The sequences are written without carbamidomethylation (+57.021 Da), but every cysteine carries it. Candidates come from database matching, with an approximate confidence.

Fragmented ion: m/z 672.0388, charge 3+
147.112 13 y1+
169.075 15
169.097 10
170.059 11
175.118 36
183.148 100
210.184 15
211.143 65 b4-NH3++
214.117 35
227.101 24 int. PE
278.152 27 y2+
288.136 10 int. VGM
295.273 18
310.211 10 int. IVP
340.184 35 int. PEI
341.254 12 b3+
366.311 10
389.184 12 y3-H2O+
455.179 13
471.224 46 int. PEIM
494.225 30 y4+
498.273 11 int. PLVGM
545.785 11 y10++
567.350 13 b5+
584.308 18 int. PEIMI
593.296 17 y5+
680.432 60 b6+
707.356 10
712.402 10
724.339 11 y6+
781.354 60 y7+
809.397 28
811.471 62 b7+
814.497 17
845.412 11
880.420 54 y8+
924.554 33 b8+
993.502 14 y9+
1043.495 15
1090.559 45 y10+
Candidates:
1) KIVPEIMIPLVGMVSEMK (very strong)
Molecular formula: C91H160N20O24S3 | Precursor error: -6.5 ppm | Explained intensity: 66% | Protein: Pyruvate, phosphate dikinase (ppdK, A0A0K2GF53) | Residues: 723-740 | Measured neutral mass: 2013.095 Da

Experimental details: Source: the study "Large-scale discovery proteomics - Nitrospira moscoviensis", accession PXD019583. The analysed material came from Nitrospira moscoviensis. The sample: run type: fraction series; strain: M-1; genome: NZ_CP011801.1; material: cells; medium: NOB mineral salts medium with nitrite; setting: membrane bioreactor, steady state; extract: soluble protein fraction, high pH reversed-phase fractionated; fraction: high pH fraction 8. Digestion: trypsin. Tandem mass spectra were obtained on Q Exactive.